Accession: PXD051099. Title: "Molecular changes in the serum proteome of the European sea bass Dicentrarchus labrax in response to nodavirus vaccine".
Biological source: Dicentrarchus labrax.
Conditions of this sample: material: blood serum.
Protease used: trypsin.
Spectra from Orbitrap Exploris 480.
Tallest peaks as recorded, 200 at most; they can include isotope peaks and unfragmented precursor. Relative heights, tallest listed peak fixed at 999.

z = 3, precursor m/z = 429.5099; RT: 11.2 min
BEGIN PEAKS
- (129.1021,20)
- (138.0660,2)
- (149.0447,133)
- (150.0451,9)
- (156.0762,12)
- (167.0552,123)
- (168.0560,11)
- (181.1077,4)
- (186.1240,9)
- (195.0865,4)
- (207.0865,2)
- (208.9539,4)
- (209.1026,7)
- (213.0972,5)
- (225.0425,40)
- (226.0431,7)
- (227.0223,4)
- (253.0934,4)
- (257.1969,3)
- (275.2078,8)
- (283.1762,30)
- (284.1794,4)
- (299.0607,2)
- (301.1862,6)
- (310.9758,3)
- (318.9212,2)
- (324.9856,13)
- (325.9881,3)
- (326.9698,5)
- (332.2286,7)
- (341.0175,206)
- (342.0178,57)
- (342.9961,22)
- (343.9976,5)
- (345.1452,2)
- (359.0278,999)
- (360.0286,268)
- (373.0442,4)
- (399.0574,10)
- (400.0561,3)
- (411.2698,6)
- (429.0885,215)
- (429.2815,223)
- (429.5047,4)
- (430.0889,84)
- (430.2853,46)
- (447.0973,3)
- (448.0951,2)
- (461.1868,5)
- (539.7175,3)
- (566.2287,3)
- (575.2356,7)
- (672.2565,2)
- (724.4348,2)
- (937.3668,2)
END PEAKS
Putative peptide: HAHDHSHDHGH - outside chance
Measured neutral mass: 1285.508 Da
Fragment assignments: 156.0762 [y1], 213.0972 [y2], 345.1452 [y6++], 539.7175 [y9++], 575.2356 [y10++], 209.1026 [b2], 461.1868 [b4], 937.3668 [b8], 566.2287 [b10++], 138.0660 [y1-H2O], 195.0865 [y2-H2O], 181.1077 [a2]